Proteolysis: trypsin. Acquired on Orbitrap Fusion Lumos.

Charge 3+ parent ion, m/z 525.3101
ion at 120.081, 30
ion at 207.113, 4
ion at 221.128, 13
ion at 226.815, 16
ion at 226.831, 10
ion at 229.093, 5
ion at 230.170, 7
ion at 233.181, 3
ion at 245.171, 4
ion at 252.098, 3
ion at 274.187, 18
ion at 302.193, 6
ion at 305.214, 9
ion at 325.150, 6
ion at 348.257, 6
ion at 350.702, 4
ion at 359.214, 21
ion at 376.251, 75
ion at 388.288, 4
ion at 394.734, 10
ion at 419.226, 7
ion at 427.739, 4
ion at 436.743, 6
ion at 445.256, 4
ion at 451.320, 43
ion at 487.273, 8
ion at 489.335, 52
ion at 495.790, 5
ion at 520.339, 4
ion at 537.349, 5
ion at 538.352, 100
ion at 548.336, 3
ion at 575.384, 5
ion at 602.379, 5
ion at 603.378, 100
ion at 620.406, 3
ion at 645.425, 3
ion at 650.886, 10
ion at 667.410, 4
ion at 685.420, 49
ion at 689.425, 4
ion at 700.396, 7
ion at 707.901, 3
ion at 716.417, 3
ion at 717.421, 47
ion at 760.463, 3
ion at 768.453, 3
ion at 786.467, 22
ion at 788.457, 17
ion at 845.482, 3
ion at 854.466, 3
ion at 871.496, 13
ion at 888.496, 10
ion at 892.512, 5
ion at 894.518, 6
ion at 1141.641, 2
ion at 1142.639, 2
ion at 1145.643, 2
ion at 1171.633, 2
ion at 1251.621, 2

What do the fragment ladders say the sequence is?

Precursor m/z 525.3101 at 3+ works out to 1572.908 Da neutral mass.

y series, read from the C-terminus, starting from water plus a proton (19.018):
y1 451.320: +432.302 = K(+304.21)
y2 538.352: +87.032 = S
y3 685.420: +147.068 = F
y4 786.467: +101.047 = T
How far from the last y ion to MH+? 787.45 = a gap that this step does not resolve

Stepping through the b ions from the N-terminus, beginning from a proton (1.007):
b1 376.251: +375.244 = A with the terminal +304.21
b2 489.335: +113.084 = L/I
b3 603.378: +114.043 = N
b4 717.421: +114.043 = N
b5 788.457: +71.036 = A

The peptide in the match is (tmtpro)-ALNNATFSK(tmtpro), at 1572.912 Da by calculation. These steps cannot tell L from I.

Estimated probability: 0.99
Peak labels:
| m/z | ion |
|---|---|
| 603.378 | b3 |
| 538.352 | y2 |
| 376.251 | b1 |
| 489.335 | b2 |
| 685.420 | y3 |
| 717.421 | b4 |
| 451.320 | y1 |
| 120.081 | Imm-F |
| 786.467 | y4 |
| 788.457 | b5 |
| 871.496 | b6-H2O |
| 305.214 | whole tag |
| 700.396 | b4-NH3 |
| 348.257 | a1 |
| 229.093 | int NN |
| 575.384 | a3 |
| 667.410 | y3-H2O |
| 689.425 | a4 |
| 520.339 | y2-H2O |
| 768.453 | y4-H2O |
| 760.463 | a5 |